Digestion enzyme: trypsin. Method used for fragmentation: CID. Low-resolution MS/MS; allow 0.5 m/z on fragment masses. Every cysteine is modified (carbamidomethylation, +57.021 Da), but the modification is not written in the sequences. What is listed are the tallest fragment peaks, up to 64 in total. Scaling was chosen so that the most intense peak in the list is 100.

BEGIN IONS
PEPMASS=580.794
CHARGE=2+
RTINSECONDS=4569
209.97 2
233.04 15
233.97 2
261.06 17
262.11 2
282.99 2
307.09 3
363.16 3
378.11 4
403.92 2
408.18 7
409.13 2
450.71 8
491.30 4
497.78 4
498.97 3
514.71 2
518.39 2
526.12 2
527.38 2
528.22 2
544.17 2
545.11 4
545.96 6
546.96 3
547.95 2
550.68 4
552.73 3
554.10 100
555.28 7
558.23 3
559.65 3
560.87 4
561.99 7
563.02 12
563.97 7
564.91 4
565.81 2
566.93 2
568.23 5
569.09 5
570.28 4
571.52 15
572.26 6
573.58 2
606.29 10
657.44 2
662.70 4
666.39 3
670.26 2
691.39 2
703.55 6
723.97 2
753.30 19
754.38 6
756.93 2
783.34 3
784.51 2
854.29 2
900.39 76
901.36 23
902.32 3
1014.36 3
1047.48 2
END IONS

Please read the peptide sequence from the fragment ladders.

The precursor is at m/z 580.794, its charge is 2+, and its neutral mass is 1159.573 Da.

The y ladder begins at 19.018 (water plus a proton) and is read from the C-terminus:
y2 307.09: +288.07 = perhaps C(+57.02) + K/Q (order unknown)
y3 378.11: +71.02 = A
y4 491.30: +113.19 = L/I
y5 606.29: +114.99 = D
y6 753.30: +147.01 = F
y7 900.39: +147.09 = F
y8 1047.48: +147.09 = F
From the final y ion to the full peptide (MH+): 113.10 = L/I

From the N-terminus, the b series, with one proton (1.007) as its origin:
b2 261.06: +260.05 = perhaps E + M, or F + L/I, or L/I + M(+15.99), or P + Y (order unknown)
b3 408.18: +147.12 = F
b4 555.28: +147.10 = F
b5 670.26: +114.98 = D
b6 783.34: +113.08 = L/I
b8 1014.36: +231.02 = perhaps A + C(+57.02) (order unknown)
Remaining mass between the last b ion and MH+ - H2O: 128.21 = K/Q

Given the precursor mass, the b ion at 1014.36 and the y ion at 307.09 break bonds that are 159.86 apart: C(+57.02)

The spectrum matches LFFFDLACK, whose calculated mass is 1159.574 Da. The steps do not tell L from I or K from Q, so the letters chosen there are not shown by the ladders.

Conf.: very strong
Marked peaks: 233.04 [a2], 261.06 [b2], 307.09 [y2], 378.11 [y3], 408.18 [b3], 409.13 [b3 isotope], 450.71 [y7^2+], 491.30 [y4], 555.28 [b4], 571.52 [prec-H2O^2+], 606.29 [y5], 670.26 [b5], 753.30 [y6], 754.38 [y6 isotope], 783.34 [b6], 900.39 [y7], 901.36 [y7 isotope], 1014.36 [b8], 1047.48 [y8]